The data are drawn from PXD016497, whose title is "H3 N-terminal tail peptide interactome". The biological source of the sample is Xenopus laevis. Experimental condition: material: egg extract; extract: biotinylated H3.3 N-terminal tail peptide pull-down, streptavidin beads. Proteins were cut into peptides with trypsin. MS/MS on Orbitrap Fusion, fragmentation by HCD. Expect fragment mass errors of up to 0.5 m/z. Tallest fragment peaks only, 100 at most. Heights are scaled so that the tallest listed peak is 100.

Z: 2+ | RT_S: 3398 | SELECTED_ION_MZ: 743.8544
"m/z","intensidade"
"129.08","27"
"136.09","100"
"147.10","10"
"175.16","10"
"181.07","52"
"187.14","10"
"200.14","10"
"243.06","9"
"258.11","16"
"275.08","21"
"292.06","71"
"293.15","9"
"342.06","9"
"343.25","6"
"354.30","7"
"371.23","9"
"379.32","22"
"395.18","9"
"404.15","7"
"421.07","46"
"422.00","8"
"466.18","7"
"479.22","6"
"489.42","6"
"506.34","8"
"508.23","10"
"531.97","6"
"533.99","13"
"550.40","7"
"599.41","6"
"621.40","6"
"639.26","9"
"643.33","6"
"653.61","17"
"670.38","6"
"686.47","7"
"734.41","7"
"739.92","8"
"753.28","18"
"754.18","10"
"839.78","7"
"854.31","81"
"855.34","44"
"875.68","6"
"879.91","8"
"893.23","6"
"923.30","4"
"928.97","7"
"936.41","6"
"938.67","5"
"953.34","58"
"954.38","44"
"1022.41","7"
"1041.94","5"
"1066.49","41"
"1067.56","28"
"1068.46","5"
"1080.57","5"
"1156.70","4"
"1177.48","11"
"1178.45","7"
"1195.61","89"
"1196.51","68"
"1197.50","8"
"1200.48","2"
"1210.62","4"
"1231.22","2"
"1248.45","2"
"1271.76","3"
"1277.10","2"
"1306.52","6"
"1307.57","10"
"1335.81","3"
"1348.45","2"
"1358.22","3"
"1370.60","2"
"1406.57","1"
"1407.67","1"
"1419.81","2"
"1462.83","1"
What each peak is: y1 +R (175.16), y3 +FG (379.32), y4 +E (508.23), y5 +M (639.26), y6 +N (753.28), y7 +T (854.31), y8 +V (953.34), y9 +L (1066.49), y9²⁺ (533.99), y10 +E (1195.61), b2 +YQ (292.06), b3 +E (421.07), b6 +LVT (734.41), y8-NH3 (936.41), y10-H2O (1177.48), y11-NH3 (1306.52), b2-NH3 (275.08), b3-NH3 (404.15), a4 (506.34), b3 M+1 (422.00), y6 M+1 (754.18), y7 M+1 (855.34), y8 M+1 (954.38), y9 M+1 (1067.56), y10 M+1 (1196.51)
Best match: YQELVTNMEFGR
Reliability: 99%
Could also be: -
Modified residues: none | Chemical formula: C65H99N17O21S | Precursor error: +1.4 ppm | Explained intensity: 60% | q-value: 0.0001 | Neutral mass: 1485.694 Da | Order not shown by the fragments: Y1-Q2, F10-G11